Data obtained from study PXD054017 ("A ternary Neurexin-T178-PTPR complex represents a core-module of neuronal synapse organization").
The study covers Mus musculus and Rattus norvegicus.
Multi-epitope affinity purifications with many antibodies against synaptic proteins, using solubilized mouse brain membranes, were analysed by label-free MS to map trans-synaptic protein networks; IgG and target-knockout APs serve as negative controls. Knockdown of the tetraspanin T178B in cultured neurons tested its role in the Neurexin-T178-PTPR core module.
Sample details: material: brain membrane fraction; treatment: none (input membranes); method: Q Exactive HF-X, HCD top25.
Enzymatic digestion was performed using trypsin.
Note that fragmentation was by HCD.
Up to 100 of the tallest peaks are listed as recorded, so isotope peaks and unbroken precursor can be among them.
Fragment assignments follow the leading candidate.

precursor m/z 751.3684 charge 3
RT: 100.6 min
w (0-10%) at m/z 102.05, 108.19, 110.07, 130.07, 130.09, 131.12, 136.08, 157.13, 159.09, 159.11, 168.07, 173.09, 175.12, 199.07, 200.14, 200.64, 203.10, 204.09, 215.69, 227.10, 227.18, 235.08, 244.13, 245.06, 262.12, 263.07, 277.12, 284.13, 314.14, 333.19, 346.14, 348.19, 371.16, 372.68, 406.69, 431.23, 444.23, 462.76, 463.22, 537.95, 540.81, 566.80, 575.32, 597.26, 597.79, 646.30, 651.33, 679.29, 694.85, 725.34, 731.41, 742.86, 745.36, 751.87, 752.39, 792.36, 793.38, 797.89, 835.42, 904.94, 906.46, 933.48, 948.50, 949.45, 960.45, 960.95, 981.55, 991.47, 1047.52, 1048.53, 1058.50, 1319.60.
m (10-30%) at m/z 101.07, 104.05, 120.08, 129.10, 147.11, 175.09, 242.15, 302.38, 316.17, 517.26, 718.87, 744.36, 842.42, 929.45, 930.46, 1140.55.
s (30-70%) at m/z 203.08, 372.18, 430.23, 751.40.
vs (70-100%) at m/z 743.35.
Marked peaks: 147.11 = y1 +K; 430.23 = y4 +PGE; 517.26 = y5 +S; 646.30 = y6 +E; 743.35 = y7 +P; 372.18 = y7 2+; 842.42 = y8 +V; 929.45 = y9 +S; 1058.50 = y10 +E; 1319.60 = y12 +NF; 797.89 = y14 2+ +KF; 904.94 = y16 2+ +VD; 203.08 = b2 +MA; 316.17 = b3 +I; 444.23 = b4 +Q; 933.48 = b8; 1047.52 = b9 +N; 960.45 = b17 2+; 129.10 = y1-H2O; 130.09 = y1-NH3; 130.07 = y2-NH3 2+; 725.34 = y7-H2O; 175.09 = a2; 227.10 = internal-PE; 242.15 = internal-IQ; 244.13 = internal-DK; 262.12 = internal-FN; 277.12 = internal-FE; 284.13 = internal-PGE; 314.14 = internal-PES; 371.16 = internal-ESPG; 463.22 = internal-FESV; 597.26 = internal-PESPGE; 101.07 = immonium Q; 102.05 = immonium E; 104.05 = immonium M; 120.08 = immonium F; 204.09 = b2 isotope; 372.68 = y7 2+ isotope; 431.23 = y4 isotope; 744.36 = y7 isotope; 745.36 = y7 2nd isotope; 930.46 = y9 isotope; 960.95 = b17 2+ isotope; 1048.53 = b9 isotope
Putative IDs:
- MAIQVDKFNFESVPESPGEK | 99%
Elemental formula: C100H154N24O33S
Theoretical neutral mass: 2251.0831 Da
Intensity explained: 67%
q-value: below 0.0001
Precursor neutral mass: 2251.083 Da